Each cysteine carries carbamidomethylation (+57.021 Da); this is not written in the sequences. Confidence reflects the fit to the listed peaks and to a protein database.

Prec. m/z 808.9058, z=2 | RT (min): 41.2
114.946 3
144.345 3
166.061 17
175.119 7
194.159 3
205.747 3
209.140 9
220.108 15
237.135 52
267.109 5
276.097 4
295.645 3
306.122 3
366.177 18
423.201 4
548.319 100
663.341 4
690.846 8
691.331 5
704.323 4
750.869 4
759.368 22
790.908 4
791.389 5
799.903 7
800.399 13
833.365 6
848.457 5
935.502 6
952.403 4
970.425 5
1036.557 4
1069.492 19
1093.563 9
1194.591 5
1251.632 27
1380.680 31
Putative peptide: VHEGTGTSGKDPYLR
Confidence: secure, 99%
PTMs: none
Calculated monoisotopic mass: 1615.7954 Da
Error: +1.0 ppm
Explained intensity: 81%
Measured neutral mass: 1615.797 Da
Stretches of unproven order: G9-K10, P12-L14
Identified fragments: 175.12 = y1 | 209.14 = a2 | 237.14 = b2 | 267.11 = int HE | 366.18 = b3 | 423.20 = b4 | 548.32 = y4 | 663.34 = y5 | 690.85 = y13++ | 750.87 = y14-NH3++ | 759.37 = y14++ | 799.90 = precursor-H2O++ | 800.40 = precursor-NH3++ | 848.46 = y7 | 935.50 = y8 | 1036.56 = y9 | 1069.49 = b11 | 1093.56 = y10 | 1194.59 = y11 | 1251.63 = y12 | 1380.68 = y13

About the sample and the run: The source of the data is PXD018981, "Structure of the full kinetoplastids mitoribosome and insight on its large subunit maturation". The study's record names Leishmania tarentolae and Trypanosoma cruzi cruzi. Proteins were cut into peptides with trypsin. For these measurements the instrument was Q Exactive.